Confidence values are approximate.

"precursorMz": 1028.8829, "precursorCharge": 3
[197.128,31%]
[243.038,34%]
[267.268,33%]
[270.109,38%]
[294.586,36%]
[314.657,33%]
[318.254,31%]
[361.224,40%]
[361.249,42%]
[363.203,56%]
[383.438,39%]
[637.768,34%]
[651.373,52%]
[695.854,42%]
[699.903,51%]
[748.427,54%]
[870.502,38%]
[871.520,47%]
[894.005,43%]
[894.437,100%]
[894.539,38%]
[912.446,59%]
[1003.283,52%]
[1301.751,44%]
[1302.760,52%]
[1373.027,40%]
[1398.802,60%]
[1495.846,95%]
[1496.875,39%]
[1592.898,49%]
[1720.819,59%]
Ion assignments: 1495.846 = y15; 1398.802 = y14; 363.203 = internal PPPA; 748.427 = y15++; 1302.760 = y13 13C; 651.373 = y13++; 699.903 = y14++; 1592.898 = y16; 1301.751 = y13; 894.005 = y18++; 270.109 = b3-H2O
Leading candidate: GTEVPPPAPSTYTPPPPPPPVETPAPAPVVK
Confidence: tentative
Neutral mass: 3083.627 Da

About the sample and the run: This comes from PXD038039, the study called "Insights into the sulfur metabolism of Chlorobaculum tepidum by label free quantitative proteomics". Sample organism: Chlorobaculum tepidum TLS. Sample conditions: material: whole cell lysate; time: 40 hours post incubation. Digest: trypsin. Ions fragmented via HCD.